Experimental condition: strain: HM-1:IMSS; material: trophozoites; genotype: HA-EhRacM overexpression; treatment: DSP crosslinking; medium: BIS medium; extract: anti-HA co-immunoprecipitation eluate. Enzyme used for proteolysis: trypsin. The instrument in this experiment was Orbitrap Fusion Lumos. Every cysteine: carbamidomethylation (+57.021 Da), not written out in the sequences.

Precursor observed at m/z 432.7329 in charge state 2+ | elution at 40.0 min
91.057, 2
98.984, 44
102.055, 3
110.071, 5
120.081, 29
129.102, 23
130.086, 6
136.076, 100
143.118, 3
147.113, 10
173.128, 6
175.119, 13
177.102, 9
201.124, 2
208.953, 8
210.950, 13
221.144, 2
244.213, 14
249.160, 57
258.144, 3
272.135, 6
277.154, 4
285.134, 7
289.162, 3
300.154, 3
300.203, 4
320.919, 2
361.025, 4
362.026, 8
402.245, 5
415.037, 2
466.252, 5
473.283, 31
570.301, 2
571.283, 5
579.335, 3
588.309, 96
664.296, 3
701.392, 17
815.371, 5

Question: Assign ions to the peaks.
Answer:
- y1 +R, 175.12
- y2 +N, 289.16
- y3 +L, 402.25
- y4 +A, 473.28
- y5 +N(+0.98), 588.31
- y6 +I, 701.39
- b2 +YI, 277.15
- y2-NH3, 272.14
- y5-NH3, 571.28
- a2, 249.16
- IN(+0.98)A internal, 300.15
- immonium Y, 136.08

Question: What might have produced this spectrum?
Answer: YIN(+0.98)ALNR
Probability correct: 99%

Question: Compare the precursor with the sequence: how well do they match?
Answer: The error is +1.3 ppm relative to the theoretical m/z of 432.7323.

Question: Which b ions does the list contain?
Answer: b2.

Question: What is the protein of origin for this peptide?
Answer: Ribosomal protein L15 (EHI_020300, C4M7U2), residues 6 to 12.

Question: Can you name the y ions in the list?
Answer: y1, y2, y3, y4, y5 and y6.